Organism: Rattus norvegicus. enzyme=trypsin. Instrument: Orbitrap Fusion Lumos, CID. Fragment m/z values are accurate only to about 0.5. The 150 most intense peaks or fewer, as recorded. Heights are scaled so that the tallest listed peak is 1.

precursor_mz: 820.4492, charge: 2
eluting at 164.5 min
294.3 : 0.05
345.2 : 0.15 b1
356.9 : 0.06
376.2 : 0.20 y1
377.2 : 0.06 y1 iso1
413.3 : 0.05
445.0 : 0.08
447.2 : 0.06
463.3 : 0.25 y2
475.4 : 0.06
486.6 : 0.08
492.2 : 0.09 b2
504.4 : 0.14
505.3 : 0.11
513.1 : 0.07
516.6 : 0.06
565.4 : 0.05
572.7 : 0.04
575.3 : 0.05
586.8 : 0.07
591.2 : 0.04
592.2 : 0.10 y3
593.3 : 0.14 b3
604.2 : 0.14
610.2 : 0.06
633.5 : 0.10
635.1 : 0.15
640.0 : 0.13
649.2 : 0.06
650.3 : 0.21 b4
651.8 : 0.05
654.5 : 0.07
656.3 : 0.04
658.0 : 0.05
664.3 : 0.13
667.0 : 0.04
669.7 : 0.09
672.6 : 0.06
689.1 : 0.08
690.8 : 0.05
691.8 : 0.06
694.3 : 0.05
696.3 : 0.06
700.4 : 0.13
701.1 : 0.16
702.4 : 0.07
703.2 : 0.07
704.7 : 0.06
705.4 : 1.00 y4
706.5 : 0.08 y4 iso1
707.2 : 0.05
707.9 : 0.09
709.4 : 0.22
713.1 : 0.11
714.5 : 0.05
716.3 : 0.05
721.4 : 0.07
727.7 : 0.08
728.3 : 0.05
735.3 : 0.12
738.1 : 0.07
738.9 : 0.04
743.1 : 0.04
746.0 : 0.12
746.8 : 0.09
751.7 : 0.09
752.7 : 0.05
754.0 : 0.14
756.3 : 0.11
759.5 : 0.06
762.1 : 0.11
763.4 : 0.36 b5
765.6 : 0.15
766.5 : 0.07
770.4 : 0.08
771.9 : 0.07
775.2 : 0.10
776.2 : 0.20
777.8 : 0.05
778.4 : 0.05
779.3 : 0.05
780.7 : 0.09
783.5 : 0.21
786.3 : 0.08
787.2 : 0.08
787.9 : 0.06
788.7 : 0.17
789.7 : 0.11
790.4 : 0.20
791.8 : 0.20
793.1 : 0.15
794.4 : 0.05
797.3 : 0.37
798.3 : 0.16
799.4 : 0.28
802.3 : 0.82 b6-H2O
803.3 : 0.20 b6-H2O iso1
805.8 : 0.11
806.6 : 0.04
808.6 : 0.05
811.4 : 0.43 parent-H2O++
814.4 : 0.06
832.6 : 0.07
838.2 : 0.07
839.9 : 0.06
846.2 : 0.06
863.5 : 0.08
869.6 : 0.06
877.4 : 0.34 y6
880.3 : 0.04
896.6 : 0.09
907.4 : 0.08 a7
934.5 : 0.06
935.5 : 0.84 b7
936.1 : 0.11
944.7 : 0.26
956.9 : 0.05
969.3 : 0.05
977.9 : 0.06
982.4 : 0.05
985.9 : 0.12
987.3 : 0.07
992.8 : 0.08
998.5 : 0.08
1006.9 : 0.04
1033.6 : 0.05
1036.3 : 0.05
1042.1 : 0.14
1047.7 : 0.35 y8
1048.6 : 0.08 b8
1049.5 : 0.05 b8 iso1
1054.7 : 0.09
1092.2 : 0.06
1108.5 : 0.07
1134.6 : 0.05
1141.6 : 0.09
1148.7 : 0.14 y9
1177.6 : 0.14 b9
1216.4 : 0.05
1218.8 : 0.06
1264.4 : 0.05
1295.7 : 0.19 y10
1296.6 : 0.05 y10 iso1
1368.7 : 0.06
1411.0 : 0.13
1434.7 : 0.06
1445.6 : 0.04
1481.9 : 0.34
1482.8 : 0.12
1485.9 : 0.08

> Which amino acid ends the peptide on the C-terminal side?
Lysine, symbol K.

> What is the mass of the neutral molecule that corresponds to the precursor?
1638.884 Da, calculated as (m/z − 1.00728) × 2.

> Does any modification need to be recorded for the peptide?
Yes, the peptide is modified: a TMT 6/10/11-plex tag on the N-terminus and a TMT 6/10/11-plex tag on K11.

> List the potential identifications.
[+229.1629]-DFTGIGDLESK[+229.1629]
Estimated confidence: confident

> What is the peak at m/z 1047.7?
The annotation at m/z 1047.7 is y8, which stands for the last 8 residues (GIGDLESK), charge 1+.